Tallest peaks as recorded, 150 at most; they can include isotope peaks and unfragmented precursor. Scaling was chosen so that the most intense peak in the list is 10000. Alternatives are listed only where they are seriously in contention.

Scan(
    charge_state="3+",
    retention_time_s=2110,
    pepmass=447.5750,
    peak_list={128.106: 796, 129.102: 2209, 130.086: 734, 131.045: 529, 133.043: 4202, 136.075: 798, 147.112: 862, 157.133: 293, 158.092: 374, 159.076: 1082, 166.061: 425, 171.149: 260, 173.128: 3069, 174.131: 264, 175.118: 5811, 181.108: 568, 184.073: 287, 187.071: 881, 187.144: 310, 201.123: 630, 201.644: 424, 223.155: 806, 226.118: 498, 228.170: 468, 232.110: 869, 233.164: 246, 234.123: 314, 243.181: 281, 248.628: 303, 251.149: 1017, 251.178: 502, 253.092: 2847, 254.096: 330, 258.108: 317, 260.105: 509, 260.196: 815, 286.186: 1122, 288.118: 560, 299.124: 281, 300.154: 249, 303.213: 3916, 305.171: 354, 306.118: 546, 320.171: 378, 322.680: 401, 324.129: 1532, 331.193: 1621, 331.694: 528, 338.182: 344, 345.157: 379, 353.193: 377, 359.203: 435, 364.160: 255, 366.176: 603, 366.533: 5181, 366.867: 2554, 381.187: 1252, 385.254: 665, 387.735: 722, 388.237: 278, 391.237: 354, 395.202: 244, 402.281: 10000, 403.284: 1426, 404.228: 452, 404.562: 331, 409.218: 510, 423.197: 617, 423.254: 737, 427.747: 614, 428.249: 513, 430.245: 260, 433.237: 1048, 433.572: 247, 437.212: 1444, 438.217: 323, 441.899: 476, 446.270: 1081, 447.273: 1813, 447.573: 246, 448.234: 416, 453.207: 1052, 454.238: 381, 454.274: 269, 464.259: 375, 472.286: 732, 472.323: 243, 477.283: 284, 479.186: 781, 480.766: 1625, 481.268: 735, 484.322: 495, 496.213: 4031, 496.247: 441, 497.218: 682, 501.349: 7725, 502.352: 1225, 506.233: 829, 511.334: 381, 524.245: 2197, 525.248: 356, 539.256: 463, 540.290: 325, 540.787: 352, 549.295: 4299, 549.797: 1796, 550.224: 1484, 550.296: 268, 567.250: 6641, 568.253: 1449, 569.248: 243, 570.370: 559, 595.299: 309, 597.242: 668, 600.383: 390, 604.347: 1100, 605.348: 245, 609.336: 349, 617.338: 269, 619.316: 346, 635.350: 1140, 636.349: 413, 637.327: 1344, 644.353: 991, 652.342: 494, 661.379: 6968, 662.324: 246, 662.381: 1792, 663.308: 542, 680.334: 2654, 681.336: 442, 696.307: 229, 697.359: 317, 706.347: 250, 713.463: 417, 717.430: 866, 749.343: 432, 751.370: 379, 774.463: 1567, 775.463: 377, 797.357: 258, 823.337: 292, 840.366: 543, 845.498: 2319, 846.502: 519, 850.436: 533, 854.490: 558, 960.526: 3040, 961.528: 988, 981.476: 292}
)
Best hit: [Carbamyl]-SLHDALC[Carbamidomethyl]VVKR
Posterior probability: 99%
Modifications: carbamylation on the N-terminus and carbamidomethylation on C7 | Elemental formula: C56H97N19O17S | Calculated monoisotopic mass: 1339.7031 Da | Explained intensity: 71% | Residues whose order the peaks leave open: none
Annotated peaks: 131.045 is b1+, 133.043 is imm(C(cam)), 158.092 is y1-NH3+, 159.076 is internal DA-CO, 175.118 is y1+, 187.071 is internal DA, 201.644 is y3++, 223.155 is internal LH-CO, 226.118 is b2-H2O+, 228.170 is internal VK, 232.110 is internal C[Carbamidomethyl]V-CO, 251.149 is internal LH, 251.178 is y4++, 253.092 is internal HD, 254.096 is internal HD isotope, 260.105 is internal C[Carbamidomethyl]V, 286.186 is y2-NH3+, 300.154 is internal DAL, 303.213 is y2+, 322.680 is y5-NH3++, 324.129 is internal HDA, 331.193 is y5++, 331.694 is y5++ isotope, 345.157 is internal ALC[Carbamidomethyl], 353.193 is a3+, 366.176 is internal LHD, 366.533 is y9+++, 366.867 is y9+++ isotope, 381.187 is b3+, 385.254 is y3-NH3+, 387.735 is y6++, 388.237 is y6++ isotope, 402.281 is y3+, 403.284 is y3+ isotope, 404.228 is y10+++, 404.562 is y10+++ isotope, 423.254 is y7++, 437.212 is internal LHDA, 438.217 is internal LHDA isotope, 441.899 is p-NH3+++, 447.573 is p+++, 480.766 is y8++, 481.268 is y8++ isotope, 484.322 is y4-NH3+, 496.213 is b4+, 497.218 is b4+ isotope, 501.349 is y4+, 502.352 is y4+ isotope, 539.256 is a5+, 540.290 is y9-H2O++, 540.787 is y9-NH3++, 549.295 is y9++, 549.797 is y9++ isotope, 550.296 is y9++ 2nd isotope, 567.250 is b5+, 568.253 is b5+ isotope, 644.353 is y5-NH3+, 652.342 is a6+, 661.379 is y5+, 662.324 is b6-H2O+, 662.381 is y5+ isotope, 680.334 is b6+, 681.336 is b6+ isotope, 774.463 is y6+, 775.463 is y6+ isotope, 840.366 is b7+, 845.498 is y7+, 846.502 is y7+ isotope, 960.526 is y8+, 961.528 is y8+ isotope

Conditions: Taxon: Homo sapiens. Sample details: clinical group: histologically normal; time: fetal; material: testis; extract: basic reversed-phase peptide fractionation; method: basic reversed-phase fractionation, LTQ Orbitrap Elite; fraction: 28. Protease for the digest: trypsin. Fragmentation | HCD.